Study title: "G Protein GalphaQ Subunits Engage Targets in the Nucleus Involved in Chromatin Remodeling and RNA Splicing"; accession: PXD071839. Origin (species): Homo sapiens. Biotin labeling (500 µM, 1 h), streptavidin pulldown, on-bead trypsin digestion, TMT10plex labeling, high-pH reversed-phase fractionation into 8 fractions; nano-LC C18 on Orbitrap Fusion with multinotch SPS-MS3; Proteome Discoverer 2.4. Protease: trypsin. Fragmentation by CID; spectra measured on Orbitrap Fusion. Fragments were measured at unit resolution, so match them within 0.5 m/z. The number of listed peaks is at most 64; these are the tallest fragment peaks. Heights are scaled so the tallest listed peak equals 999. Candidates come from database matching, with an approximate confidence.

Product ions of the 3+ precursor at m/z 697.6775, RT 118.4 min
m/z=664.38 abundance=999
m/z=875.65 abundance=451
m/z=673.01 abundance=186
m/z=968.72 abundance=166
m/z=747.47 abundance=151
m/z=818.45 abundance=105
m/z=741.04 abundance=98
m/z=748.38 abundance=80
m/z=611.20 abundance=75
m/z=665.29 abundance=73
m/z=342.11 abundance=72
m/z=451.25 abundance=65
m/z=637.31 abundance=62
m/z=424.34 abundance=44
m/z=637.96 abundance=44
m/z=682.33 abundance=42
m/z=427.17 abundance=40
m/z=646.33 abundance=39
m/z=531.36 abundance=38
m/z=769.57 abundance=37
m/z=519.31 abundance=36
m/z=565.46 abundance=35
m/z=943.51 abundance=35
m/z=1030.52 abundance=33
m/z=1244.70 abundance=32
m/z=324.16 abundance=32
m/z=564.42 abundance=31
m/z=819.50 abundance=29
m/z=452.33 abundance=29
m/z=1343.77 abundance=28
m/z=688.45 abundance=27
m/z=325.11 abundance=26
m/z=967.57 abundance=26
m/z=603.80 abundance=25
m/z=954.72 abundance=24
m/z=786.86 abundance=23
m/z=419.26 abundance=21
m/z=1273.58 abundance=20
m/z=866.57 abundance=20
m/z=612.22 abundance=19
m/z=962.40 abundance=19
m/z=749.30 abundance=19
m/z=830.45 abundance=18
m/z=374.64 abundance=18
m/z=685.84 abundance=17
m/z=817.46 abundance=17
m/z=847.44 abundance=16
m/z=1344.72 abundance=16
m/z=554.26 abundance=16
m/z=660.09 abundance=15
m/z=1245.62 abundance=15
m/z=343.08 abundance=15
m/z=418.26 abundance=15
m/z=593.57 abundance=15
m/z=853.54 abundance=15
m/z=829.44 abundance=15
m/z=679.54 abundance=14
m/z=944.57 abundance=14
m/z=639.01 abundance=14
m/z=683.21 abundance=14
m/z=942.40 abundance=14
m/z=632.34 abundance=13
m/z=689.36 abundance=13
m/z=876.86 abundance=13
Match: [TMTpro]-VDIDAPDVDVHGPDWH - 0.99
Precursor error: +3.7 ppm
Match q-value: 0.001
Neutral mass: 2090.011 Da
Specificity: one end was not made by the enzyme
Stretches of unproven order: V1-D2, I3-D4, P6-D7, P13-D14
Explained peaks:
mz,ion
875.65,b(14)(2+)
673.01,y(12)(2+)
968.72,b(15)(2+)
747.47,b(4)
818.45,b(5)
741.04,b(11)(2+)
611.20,y(5)
342.11,y(2)
637.31,y(11)(2+)
424.34,y(7)(2+)
531.36,y(9)(2+)
769.57,b(12)(2+)
519.31,b(2)
565.46,b(8)(2+)
1030.52,b(7)
1244.70,b(9)
324.16,y(2)-18
819.50,b(5) 13C
1343.77,b(10)
786.86,y(14)(2+)
1273.58,y(11)
612.22,y(5) 13C
962.40,y(8)
1245.62,b(9) 13C